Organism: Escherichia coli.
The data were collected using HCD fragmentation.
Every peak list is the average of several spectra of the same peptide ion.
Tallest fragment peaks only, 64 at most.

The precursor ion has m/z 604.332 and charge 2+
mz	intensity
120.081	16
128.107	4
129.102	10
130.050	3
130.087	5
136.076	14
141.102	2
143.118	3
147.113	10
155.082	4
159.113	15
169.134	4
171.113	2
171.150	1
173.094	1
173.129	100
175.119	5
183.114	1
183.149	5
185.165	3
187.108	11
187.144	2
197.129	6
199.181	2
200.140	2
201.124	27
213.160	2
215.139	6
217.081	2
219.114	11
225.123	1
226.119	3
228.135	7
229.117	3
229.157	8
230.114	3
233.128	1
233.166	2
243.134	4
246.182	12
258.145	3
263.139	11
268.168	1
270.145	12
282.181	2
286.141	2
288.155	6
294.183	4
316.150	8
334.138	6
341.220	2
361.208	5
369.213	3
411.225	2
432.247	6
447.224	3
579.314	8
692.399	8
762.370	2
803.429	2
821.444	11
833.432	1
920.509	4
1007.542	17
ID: SISVELFADVK (very high, 99%)
Modified residues: none; Molecular formula: C55H90N12O18; Explained intensity: 76%; Backbone bonds with an ion: 9 of 10; Organism: Escherichia coli; Residues the ladder does not order: S1-I2
Interpreted peaks: 173.13 [a2], 201.12 [b2], 1007.54 [y9], 120.08 [imm F], 159.11 [int. SV-CO], 246.18 [y2], 270.15 [b3-H2O], 219.11 [int. FA], 821.44 [y7], 187.11 [int. SV], 147.11 [y1], 129.10 [y1-H2O], 579.31 [y5], 316.15 [int. SVE], 692.40 [y6], 229.16 [y2-NH3], 288.16 [b3], 432.25 [y4], 334.14 [int. FAD], 215.14 [int. EL-CO], 130.09 [y1-NH3], 361.21 [y3], 920.51 [y8], 243.13 [int. EL], 229.12 [int. VE], 369.21 [b4-H2O], 447.22 [int. LFAD], 803.43 [y7-H2O], 411.23 [y7^2+], 286.14 [int. ADV], 183.11 [b2-H2O], 225.12 [int. EL-H2O]